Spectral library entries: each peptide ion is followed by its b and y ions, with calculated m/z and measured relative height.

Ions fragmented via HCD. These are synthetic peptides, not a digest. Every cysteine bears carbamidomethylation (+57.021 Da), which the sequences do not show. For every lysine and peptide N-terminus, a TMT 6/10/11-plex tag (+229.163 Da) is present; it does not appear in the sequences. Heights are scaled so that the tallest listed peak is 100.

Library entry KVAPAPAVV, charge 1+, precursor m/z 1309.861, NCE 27
385.245	5	y(4)+
553.334	4	y(6)+
587.428	31	b(1)+
624.372	6	y(7)+
686.497	42	b(2)+
757.534	100	b(3)+
854.586	4	b(4)+
925.624	70	b(5)+
1093.713	16	b(7)+
1192.782	39	b(8)+

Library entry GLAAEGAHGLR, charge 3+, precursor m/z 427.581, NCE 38
175.119	40	y(1)+
241.645	71	y(4)++
277.164	6	y(5)++
287.192	16	b(1)+
288.203	6	y(2)+
305.675	13	y(6)++
345.224	74	y(3)+
370.196	2	y(7)++
400.276	61	b(2)+
405.714	2	y(8)++
471.313	100	b(3)+
482.283	40	y(4)+
497.269	2	b(9)++
542.350	71	b(4)+
553.320	10	y(5)+
610.342	35	y(6)+
671.393	15	b(5)+
728.414	31	b(6)+
739.385	13	y(7)+
799.451	8	b(7)+
810.422	5	y(8)+
881.459	3	y(9)+

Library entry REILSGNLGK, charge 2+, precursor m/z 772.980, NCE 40
376.276	100	y(1)+
386.271	54	b(1)+
433.297	61	y(2)+
515.314	30	b(2)+
546.381	24	y(3)+
628.398	14	b(3)+
660.424	11	y(4)+
717.446	32	y(5)+
741.482	9	b(4)+
804.478	43	y(6)+
828.514	7	b(5)+
885.536	11	b(6)+
917.562	33	y(7)+
999.578	21	b(7)+
1030.646	18	y(8)+
1112.662	8	b(8)+
1159.688	26	y(9)+
1169.684	19	b(9)+

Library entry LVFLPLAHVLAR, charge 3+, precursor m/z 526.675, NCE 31
175.119	10	y(1)+
246.156	6	y(2)+
298.187	54	y(5)++
333.706	25	y(6)++
343.254	9	b(1)+
359.240	30	y(3)+
390.248	4	y(7)++
438.774	77	y(8)++
442.323	34	b(2)+
458.309	49	y(4)+
495.316	3	y(9)++
560.858	15	b(8)++
589.391	97	b(3)+
595.367	59	y(5)+
610.392	5	b(9)++
666.405	49	y(6)+
666.934	1	b(10)++
702.475	100	b(4)+
779.489	16	y(7)+
799.528	1	b(5)+
876.541	30	y(8)+
912.612	7	b(6)+
983.649	11	b(7)+

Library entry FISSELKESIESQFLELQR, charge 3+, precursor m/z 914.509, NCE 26
175.119	40	y(1)+
377.239	48	b(1)+
416.262	32	y(3)+
490.323	31	b(2)+
632.389	37	b(7)++
696.911	100	b(8)++
740.427	45	b(9)++
793.429	41	b(5)+
796.969	55	b(10)++
861.490	77	b(11)++
905.006	24	b(12)++
969.035	23	b(13)++
975.049	41	y(14)++
1042.569	41	b(14)++
1099.111	35	b(15)++
1126.602	35	y(17)++
1149.590	29	y(9)+
1163.633	48	b(16)++
1284.204	21	b(18)++

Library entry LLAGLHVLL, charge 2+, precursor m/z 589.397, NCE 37
245.186	2	y(2)+
343.254	3	b(1)+
417.774	100	b(6)++
418.274	33	y(8)++
456.338	3	b(2)+
467.308	14	b(7)++
481.313	1	y(4)+
523.850	2	b(8)++
527.375	3	b(3)+
584.397	25	b(4)+
697.481	91	b(5)+
834.540	5	b(6)+
835.540	2	y(8)+

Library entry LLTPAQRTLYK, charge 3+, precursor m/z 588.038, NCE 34
343.254	68	b(1)+
376.276	66	y(1)+
456.338	43	b(2)+
505.321	55	b(7)++
539.339	96	y(2)+
555.845	21	b(8)++
557.386	100	b(3)+
603.364	53	y(8)++
612.387	13	b(9)++
652.423	38	y(3)+
653.888	45	y(9)++
693.919	15	b(10)++
710.430	100	y(10)++
725.476	38	b(5)+
753.471	64	y(4)+
853.534	15	b(6)+
1205.720	6	y(8)+

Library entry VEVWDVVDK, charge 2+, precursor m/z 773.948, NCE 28
329.239	22	b(1)+
376.276	100	y(1)+
458.281	19	b(2)+
491.303	17	y(2)+
557.350	23	b(3)+
590.371	21	y(3)+
689.440	35	y(4)+
743.429	14	b(4)+
804.466	19	y(5)+
858.456	39	b(5)+
957.524	16	b(6)+
990.546	30	y(6)+
1056.593	12	b(7)+
1089.614	16	y(7)+
1171.620	42	b(8)+
1218.657	18	y(8)+